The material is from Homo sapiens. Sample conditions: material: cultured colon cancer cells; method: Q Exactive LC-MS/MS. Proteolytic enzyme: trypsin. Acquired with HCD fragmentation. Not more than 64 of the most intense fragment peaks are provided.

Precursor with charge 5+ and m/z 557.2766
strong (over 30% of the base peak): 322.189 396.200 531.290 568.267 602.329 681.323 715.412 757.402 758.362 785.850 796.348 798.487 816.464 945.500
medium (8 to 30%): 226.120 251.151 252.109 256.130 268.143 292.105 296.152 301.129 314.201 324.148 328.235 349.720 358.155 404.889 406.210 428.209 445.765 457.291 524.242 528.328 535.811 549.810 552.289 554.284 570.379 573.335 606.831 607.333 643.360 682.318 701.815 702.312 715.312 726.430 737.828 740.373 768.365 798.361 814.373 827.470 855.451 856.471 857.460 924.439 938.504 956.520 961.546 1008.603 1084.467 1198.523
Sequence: RKLTALDYHNPAGFNC[Carbamidomethyl]KDETEFR - 0.99
PTMs: carbamidomethylation on C16
Calculated mass: 2781.3293 Da
Bond coverage: 14 of 22
Protein: RNA transcription, translation and transport factor protein (RTRAF, Q9Y224)
Location: 4-26
Observed mass: 2781.347 Da
Stretches of unproven order: R1-A5, L6-D7, P11-A12, G13-F14, F22-R23
Peak identities:
322.189 y2 +FR
226.120 y3^2 +E
552.289 y4 +T
681.323 y5 +E
796.348 y6 +D
924.439 y7 +K
1084.467 y8 +C[Carbamidomethyl]
1198.523 y9 +N
701.815 y11^2 +GF
785.850 y13^2 +PA
524.242 y13^3
570.379 b5
798.487 b7 +LD
961.546 b8 +Y
549.810 b9^2 +H
606.831 b10^2 +N
404.889 b10^3
702.312 y11^2 M+1